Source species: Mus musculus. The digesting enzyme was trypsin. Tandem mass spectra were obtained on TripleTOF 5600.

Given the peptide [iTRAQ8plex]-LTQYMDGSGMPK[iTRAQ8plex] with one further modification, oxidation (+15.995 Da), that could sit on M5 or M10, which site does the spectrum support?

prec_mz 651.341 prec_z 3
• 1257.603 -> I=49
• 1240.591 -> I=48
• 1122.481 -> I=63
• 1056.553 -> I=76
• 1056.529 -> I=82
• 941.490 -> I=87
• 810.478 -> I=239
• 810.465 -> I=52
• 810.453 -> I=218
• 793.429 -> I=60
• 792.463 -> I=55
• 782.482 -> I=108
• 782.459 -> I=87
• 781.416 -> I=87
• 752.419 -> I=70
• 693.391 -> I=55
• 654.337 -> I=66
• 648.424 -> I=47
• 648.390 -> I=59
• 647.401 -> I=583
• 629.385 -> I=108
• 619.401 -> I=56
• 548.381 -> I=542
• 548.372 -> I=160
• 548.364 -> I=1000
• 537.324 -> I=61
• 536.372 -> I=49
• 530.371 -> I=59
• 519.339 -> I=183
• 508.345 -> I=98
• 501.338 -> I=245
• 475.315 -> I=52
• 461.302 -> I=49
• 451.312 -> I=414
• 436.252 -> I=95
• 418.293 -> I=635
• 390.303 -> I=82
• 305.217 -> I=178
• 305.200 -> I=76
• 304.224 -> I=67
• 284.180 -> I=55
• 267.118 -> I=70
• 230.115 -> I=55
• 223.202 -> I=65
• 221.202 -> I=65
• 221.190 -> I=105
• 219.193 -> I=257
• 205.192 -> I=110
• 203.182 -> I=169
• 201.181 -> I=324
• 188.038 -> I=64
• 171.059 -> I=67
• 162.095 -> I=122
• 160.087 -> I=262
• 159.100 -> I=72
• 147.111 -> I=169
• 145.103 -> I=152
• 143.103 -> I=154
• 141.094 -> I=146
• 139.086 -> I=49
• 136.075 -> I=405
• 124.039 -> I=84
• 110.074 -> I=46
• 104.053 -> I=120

M10 is the site: [iTRAQ8plex]-LTQYMDGSGM[Oxidation]PK[iTRAQ8plex]. With the modification on M10 there is a fit to y4 at 752.419, b5 at 941.490 and b6 at 1056.529; with it on M5 there is not.

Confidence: secure
Peak labels:
m/z 451.312: y1
m/z 548.372: y2
m/z 752.419: y4
m/z 418.293: b1
m/z 519.339: b2
m/z 647.401: b3
m/z 810.465: b4
m/z 941.490: b5
m/z 1056.529: b6
m/z 1257.603: b9
m/z 501.338: b2-18
m/z 629.385: b3-18
m/z 792.463: b4-18
m/z 793.429: b4-17
m/z 1240.591: b9-17
m/z 390.303: a1
m/z 619.401: a3
m/z 104.053: immonium M
m/z 136.075: immonium Y